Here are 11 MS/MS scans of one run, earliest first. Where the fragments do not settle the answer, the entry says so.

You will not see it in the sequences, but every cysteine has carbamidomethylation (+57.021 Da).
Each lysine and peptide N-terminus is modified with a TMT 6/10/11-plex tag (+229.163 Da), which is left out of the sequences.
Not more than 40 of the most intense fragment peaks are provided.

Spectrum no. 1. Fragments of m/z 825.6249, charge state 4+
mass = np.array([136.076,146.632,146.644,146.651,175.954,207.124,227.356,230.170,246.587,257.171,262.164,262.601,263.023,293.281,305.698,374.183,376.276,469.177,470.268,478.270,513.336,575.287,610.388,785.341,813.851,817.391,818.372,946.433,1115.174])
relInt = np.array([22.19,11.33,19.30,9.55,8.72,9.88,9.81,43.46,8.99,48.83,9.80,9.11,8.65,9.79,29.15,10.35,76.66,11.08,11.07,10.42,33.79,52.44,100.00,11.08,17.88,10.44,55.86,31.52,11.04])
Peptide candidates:
  TEN(deam)AGDQHGGGGGGGSGAAGGGGGENYDDPHK (confidence 0.85)
  anything else (confidence 0.15)
Modifications: deamidation on N3; Theoretical neutral mass: 3298.4513 Da; Mass error: +5.8 ppm
Marked peaks:
y1	376.276
y2	513.336
y2++	257.171
y3	610.388
y3++	305.698
b3	575.287
b6	818.372
b7	946.433
b16++	785.341
b17++	813.851
immonium Y	136.076
tag ion	230.170

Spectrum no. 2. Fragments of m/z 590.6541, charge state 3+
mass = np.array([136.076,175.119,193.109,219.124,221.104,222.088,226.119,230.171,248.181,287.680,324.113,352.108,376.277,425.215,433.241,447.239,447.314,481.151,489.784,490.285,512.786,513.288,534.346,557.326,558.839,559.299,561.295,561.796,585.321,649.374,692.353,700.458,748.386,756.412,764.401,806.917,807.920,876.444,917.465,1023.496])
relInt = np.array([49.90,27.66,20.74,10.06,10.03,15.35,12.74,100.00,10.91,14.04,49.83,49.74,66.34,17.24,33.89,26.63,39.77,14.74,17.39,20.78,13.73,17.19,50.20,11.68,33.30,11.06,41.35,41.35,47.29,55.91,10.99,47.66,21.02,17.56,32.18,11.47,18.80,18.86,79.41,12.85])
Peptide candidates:
  SREYQLN(deam)DSAK (confidence 0.99)
Modifications: deamidation on N7; Theoretical neutral mass: 1768.9361 Da; Mass error: +2.5 ppm
Marked peaks:
y1	376.277
y2	447.314
y3	534.346
y4	649.374
y5	764.401
b5++	447.239
b7++	561.295
b3-NH3	585.321
b4-NH3	748.386
b5-NH3	876.444
immonium Y	136.076
tag ion	230.171
b7++ 13C	561.796

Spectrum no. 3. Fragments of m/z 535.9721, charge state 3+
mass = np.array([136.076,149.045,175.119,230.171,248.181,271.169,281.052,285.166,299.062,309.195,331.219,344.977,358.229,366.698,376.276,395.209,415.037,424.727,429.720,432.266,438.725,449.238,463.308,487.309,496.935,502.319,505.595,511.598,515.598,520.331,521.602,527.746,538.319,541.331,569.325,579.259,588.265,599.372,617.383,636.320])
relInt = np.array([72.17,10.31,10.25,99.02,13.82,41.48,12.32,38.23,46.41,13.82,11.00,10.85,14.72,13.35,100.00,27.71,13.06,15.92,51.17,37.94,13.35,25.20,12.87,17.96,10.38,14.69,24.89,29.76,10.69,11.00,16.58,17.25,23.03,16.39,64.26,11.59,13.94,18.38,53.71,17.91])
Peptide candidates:
  TTHYGSLP(ox)QK (confidence 0.70)
  anything else (confidence 0.30)
Marked peaks:
y1	376.276
y3	617.383
y3++	309.195
b1	331.219
b2	432.266
b3	569.325
b3++	285.166
b4++	366.698
b5++	395.209
b6++	438.725
y2-NH3	487.309
y3-H2O	599.372
b6-H2O++	429.720
a3	541.331
immonium Y	136.076
tag ion	230.171

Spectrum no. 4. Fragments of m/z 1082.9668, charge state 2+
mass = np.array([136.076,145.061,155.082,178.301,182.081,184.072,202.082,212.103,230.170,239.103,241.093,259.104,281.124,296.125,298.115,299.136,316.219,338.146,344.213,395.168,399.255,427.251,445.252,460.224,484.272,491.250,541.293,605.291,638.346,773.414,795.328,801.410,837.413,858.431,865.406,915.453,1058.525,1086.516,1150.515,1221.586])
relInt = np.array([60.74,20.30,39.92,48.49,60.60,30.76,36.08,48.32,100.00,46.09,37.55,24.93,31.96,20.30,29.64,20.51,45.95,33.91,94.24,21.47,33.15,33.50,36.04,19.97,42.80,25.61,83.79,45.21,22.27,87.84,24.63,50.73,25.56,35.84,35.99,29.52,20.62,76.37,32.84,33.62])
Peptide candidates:
  NM(ox)GGPYGGGNYGPGGSGGSGGY (confidence 0.90)
Modifications: oxidation on M2; Theoretical neutral mass: 2163.9119 Da; Mass error: +3.3 ppm
Marked peaks:
y1	182.081
y2	239.103
y3	296.125
y10	795.328
b1	344.213
b2	491.250
b4	605.291
b6	865.406
b10	1150.515
b2-CH4SO	427.251
b3-CH4SO	484.272
b4-CH4SO	541.293
b5-CH4SO	638.346
b6-CH4SO	801.410
b7-CH4SO	858.431
b8-CH4SO	915.453
b10-CH4SO	1086.516
a1	316.219
a6	837.413
internal-GGS-H2O	184.072
internal-GGS	202.082
internal-GGP	212.103
internal-GGSG	259.104
internal-PGGS	299.136
immonium Y	136.076
tag ion	230.170

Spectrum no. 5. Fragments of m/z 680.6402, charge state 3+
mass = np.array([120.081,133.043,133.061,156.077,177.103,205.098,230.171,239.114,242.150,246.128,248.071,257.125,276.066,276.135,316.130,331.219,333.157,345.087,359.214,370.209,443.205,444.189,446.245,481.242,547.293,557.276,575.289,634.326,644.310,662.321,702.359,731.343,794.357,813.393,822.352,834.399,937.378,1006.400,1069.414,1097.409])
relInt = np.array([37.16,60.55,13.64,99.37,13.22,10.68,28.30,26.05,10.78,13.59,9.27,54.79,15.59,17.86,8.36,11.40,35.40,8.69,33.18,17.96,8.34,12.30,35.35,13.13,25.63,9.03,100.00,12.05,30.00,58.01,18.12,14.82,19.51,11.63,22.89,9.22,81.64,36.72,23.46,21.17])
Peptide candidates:
  ESESCDCLQGFQLTH (confidence 0.99)
Modifications: only the fixed ones; Theoretical neutral mass: 2038.8927 Da; Mass error: +3.0 ppm
Marked peaks:
y1	156.077
y2	257.125
y3	370.209
y6	702.359
b1	359.214
b2	446.245
b3	575.289
b4	662.321
b5	822.352
b6	937.378
b7	1097.409
y2-H2O	239.114
y4-NH3	481.242
y7-NH3	813.393
b3-H2O	557.276
b4-H2O	644.310
a1	331.219
a3	547.293
a4	634.326
a5	794.357
a7	1069.414
internal-GF-CO	177.103
internal-GF	205.098
internal-LQ	242.150
internal-SC	248.071
internal-CD	276.066
internal-FQ	276.135
internal-QGF	333.157
immonium F	120.081
immonium C(cam)	133.043
tag ion	230.171

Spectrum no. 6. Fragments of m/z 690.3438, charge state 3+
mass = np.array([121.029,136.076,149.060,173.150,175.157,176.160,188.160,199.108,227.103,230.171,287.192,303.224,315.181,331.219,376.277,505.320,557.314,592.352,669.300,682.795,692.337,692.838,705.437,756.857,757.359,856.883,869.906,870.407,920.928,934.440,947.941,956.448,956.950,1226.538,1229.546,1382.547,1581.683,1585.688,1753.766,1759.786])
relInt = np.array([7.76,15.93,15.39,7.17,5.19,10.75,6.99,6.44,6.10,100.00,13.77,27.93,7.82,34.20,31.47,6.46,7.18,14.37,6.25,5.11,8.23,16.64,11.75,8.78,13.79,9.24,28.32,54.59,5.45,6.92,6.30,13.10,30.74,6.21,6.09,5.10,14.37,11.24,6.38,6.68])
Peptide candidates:
  TPEEGGYSYEISEK and a sodium ion in place of a proton (+21.982 Da), position not fixed by the fragments (confidence 0.90)
Marked peaks:
y1	376.277
y2	505.320
y3	592.352
y4	705.437
y10++	692.337
y11++	756.857
y13++	869.906
b1	331.219
b3	557.314
a1	303.224
immonium Y	136.076
tag ion	230.171
y11++ 13C	757.359
y13++ 13C	870.407

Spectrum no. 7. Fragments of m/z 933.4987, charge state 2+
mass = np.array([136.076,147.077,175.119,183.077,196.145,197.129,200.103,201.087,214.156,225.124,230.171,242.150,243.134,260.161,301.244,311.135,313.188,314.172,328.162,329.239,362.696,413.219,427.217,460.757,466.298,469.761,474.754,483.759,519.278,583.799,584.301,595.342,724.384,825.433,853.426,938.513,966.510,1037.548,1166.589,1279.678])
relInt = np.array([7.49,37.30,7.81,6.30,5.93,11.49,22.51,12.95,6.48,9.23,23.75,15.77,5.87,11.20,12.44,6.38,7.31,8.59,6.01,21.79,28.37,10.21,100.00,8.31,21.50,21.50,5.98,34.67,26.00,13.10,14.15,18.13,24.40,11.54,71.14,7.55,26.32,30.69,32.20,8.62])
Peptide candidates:
  VHEEEIAELQAQIQ (confidence 0.99)
Modifications: only the fixed ones; Theoretical neutral mass: 1864.9733 Da; Mass error: +5.1 ppm
Marked peaks:
y1	147.077
y2	260.161
b1	329.239
b2	466.298
b3	595.342
b4	724.384
b5	853.426
b6	966.510
b7	1037.548
b7++	519.278
b8	1166.589
b8++	583.799
b9	1279.678
y2-H2O	242.150
y2-NH3	243.134
a1	301.244
a5	825.433
a6	938.513
internal-AE-H2O	183.077
internal-QA	200.103
internal-AE	201.087
internal-LQA	313.188
internal-EIA	314.172
internal-QAQ	328.162
tag ion	230.171
b8++ 13C	584.301

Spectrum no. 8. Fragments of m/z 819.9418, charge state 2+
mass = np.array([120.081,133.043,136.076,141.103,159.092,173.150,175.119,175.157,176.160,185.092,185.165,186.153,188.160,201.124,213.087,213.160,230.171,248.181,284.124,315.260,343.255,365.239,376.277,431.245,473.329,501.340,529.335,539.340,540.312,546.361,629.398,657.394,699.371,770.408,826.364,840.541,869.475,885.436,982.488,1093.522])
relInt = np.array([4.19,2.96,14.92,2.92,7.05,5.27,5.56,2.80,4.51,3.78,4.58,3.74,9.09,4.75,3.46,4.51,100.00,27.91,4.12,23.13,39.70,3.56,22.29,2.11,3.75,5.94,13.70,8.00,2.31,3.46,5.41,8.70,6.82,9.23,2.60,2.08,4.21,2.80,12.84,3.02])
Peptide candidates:
  LWQPDACYK (confidence 0.99)
Modifications: only the fixed ones; Theoretical neutral mass: 1637.8641 Da; Mass error: +3.0 ppm
Marked peaks:
y1	376.277
y2	539.340
y3	699.371
y4	770.408
y5	885.436
y6	982.488
b1	343.255
b2	529.335
b3	657.394
b5	869.475
y7-NH3	1093.522
a1	315.260
a2	501.340
a3	629.398
internal-PD-CO	185.092
internal-PD	213.087
internal-PDA	284.124
immonium C(cam)	133.043
immonium Y	136.076
immonium W	159.092
tag ion	230.171

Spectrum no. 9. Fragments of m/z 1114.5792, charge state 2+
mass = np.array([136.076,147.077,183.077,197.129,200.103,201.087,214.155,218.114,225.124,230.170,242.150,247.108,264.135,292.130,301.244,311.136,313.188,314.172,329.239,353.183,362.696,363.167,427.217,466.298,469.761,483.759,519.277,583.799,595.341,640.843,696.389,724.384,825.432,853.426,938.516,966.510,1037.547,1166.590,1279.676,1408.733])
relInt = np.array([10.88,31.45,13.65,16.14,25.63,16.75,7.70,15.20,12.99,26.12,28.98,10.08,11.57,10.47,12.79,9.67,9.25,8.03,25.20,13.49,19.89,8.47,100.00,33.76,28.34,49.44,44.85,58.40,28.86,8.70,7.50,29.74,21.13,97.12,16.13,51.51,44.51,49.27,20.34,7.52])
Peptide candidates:
  VHEEEIAELQAQIQYAQ (confidence 0.99)
Modifications: only the fixed ones; Theoretical neutral mass: 2227.1324 Da; Mass error: +5.2 ppm
Marked peaks:
y1	147.077
y2	218.114
b1	329.239
b2	466.298
b3	595.341
b4	724.384
b5	853.426
b6	966.510
b7	1037.547
b8	1166.590
b8++	583.799
b9	1279.676
y2-H2O	200.103
y2-NH3	201.087
y3-H2O	363.167
a1	301.244
a4	696.389
a5	825.432
a6	938.516
internal-LQ-CO	214.155
internal-LQ	242.150
internal-QY-CO	264.135
internal-QY	292.130
internal-LQA	313.188
internal-EIA	314.172
immonium Y	136.076
tag ion	230.170

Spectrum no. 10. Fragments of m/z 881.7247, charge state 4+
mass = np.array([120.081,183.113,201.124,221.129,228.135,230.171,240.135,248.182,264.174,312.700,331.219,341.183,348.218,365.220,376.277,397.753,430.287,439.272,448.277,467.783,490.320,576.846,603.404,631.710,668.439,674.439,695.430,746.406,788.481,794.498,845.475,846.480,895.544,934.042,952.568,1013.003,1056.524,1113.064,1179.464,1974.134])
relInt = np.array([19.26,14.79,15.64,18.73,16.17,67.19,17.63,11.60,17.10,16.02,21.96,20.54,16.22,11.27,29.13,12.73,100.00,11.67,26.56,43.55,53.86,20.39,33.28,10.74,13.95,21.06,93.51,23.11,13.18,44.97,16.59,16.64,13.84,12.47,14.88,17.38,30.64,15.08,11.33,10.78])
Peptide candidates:
  TVPPAVTGVTFLSGGQSEEEASINLNAINK plus a sodium ion in place of a proton (+21.982 Da), site not determined (confidence 0.40)
  anything else (confidence 0.60)
Marked peaks:
y1	376.277
y2	490.320
y3	603.404
y4	674.439
y5	788.481
y17++	1013.003
y18++	1056.524
y19++	1113.064
b1	331.219
b2	430.287
b5	695.430
b6	794.498
b7	895.544
b8	952.568
internal-VT-H2O	183.113
internal-VT	201.124
internal-IN	228.135
internal-VPPA	365.220
immonium F	120.081
tag ion	230.171

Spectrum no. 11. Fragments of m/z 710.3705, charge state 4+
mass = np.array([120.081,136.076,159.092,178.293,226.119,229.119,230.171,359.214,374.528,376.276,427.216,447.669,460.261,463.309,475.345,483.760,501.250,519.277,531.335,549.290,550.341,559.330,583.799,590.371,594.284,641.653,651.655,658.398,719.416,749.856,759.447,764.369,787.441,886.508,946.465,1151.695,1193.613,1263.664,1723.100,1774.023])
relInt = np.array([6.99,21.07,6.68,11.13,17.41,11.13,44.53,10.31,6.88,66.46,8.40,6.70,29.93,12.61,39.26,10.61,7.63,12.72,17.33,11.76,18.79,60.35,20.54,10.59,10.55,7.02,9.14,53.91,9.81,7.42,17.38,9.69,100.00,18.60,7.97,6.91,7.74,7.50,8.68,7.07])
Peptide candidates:
  ETVVEVPQVTWEDIGGLEDVK plus a calcium ion in place of two protons (+37.947 Da), site not determined (confidence 0.90)
Marked peaks:
y1	376.276
y2	475.345
y3	590.371
y8++	549.290
y11++	764.369
b1	359.214
b2	460.261
b3	559.330
b4	658.398
b5	787.441
b6	886.508
y5-NH3++	427.216
a3	531.335
a5	759.447
internal-PQ	226.119
internal-VE	229.119
immonium W	159.092
tag ion	230.171

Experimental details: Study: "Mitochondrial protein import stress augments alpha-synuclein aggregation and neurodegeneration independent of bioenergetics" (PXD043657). The origin of the sample is Mus musculus. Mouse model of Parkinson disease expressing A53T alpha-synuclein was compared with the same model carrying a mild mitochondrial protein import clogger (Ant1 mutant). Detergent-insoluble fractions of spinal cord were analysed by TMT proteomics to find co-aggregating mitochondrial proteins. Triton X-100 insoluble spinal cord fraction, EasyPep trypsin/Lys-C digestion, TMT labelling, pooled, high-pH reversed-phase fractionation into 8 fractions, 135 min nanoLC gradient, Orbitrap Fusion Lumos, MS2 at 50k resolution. Recorded for this sample: material: spinal cord, Triton X-100 insoluble fraction; extract: 0.5% Triton X-100 insoluble fraction. Protein cleavage by trypsin. Spectrometer: Orbitrap Fusion Lumos.